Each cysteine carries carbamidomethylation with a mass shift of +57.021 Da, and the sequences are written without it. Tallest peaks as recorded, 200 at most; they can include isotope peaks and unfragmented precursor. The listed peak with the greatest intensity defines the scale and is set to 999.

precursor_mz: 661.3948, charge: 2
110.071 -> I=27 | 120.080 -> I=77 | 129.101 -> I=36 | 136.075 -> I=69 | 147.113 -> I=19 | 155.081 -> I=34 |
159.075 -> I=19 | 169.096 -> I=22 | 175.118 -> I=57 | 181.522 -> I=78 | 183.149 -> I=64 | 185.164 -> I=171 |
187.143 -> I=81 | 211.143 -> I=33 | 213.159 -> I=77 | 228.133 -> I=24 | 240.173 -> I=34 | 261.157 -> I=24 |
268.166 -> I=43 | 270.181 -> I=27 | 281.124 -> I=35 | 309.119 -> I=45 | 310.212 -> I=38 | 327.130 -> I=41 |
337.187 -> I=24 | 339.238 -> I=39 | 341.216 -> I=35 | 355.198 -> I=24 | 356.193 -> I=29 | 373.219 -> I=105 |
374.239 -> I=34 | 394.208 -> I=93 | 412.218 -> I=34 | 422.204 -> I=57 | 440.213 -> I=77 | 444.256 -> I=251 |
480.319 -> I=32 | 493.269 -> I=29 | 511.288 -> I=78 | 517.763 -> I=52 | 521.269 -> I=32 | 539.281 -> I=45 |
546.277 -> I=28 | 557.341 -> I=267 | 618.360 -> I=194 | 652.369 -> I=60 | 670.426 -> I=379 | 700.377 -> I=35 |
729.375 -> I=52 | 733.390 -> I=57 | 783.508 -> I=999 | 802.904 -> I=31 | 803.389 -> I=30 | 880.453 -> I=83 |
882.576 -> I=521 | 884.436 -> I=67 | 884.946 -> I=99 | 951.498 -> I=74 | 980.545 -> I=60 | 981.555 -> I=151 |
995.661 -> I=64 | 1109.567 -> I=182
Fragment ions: 175.118 -> y1 | 373.219 -> y3 | 444.256 -> y4 | 557.341 -> y5 | 670.426 -> y6 | 783.508 -> y7 | 882.576 -> y8 | 995.661 -> y9 | 327.130 -> b4 | 440.213 -> b5 | 539.281 -> b6 | 652.369 -> b7 | 356.193 -> y3-17 | 309.119 -> b4-18 | 422.204 -> b5-18 | 521.269 -> b6-18 | 412.218 -> a5 | 511.288 -> a6 | 155.081 -> GP internal | 169.096 -> AP internal | 183.149 -> PI-28 internal | 185.164 -> IV-28 internal | 211.143 -> PI internal | 213.159 -> IV internal | 268.166 -> GPI internal | 310.212 -> PIV internal
Proposed peptides:
* GDGPIVLILAPTR (confidence 99%)
Share of listed intensity explained: 64%
Bond coverage: 8 of 12
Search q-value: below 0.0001
From protein: RNA helicase (DDX17, S8EZK1)
Location: 200-212
Taxon: Toxoplasma gondii
Measured neutral mass: 1320.775 Da
Stretches of unproven order: G1-P4, P11-T12

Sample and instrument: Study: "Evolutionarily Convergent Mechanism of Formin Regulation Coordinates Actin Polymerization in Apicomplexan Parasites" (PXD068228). Taxonomy: Toxoplasma gondii ME49. Sample conditions: strain: ME49; extract: in-gel tryptic digest. The sample was digested using trypsin. Mass spectrometer: Orbitrap Eclipse.